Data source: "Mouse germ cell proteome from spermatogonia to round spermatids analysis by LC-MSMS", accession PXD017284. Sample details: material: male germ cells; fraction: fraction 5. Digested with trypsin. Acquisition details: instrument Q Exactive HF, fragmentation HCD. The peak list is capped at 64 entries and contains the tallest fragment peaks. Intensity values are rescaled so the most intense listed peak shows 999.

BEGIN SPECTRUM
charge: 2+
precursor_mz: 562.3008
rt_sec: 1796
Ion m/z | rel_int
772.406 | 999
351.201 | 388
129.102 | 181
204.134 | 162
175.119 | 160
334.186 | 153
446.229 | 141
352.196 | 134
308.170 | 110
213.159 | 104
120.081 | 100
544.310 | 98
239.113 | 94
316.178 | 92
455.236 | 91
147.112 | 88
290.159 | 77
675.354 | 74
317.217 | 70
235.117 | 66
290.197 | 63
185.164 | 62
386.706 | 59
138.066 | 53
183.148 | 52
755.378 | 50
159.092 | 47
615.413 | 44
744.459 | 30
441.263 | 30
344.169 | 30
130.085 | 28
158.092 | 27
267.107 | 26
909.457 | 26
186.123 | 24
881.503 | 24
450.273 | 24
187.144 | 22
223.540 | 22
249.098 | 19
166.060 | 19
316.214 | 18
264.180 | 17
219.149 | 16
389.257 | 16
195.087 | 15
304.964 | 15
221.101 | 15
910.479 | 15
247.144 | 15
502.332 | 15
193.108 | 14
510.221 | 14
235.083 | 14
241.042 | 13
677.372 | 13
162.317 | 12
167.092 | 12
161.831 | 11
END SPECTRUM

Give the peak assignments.
175.119: y1 +R, 675.354: y5, 772.406: y6 +P, 386.706: y6(2+), 909.457: y7 +H, 455.236: y7(2+), 352.196: b3 +LTH, 158.092: y1-NH3, 344.169: y2-NH3, 755.378: y6-NH3, 446.229: y7-H2O(2+), 334.186: b3-H2O, 316.178: b6-H2O(2+), 187.144: a2, 221.101: internal TH-H2O, 235.117: internal HP, 239.113: internal TH, 159.092: imm. W

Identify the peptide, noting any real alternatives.
#1 LTHPISNWR, probability 90%

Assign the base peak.
m/z: 772.406 | Ion: y6 | Description: the last 6 residues (PISNWR), charge 1+

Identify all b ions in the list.
b3.

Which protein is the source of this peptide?
Lysophosphatidylcholine acyltransferase 2 (Lpcat2, Q8BYI6), residues 95 to 103.

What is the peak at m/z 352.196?
That peak, m/z 352.196, is b3: the first 3 residues (LTH), charge 1+.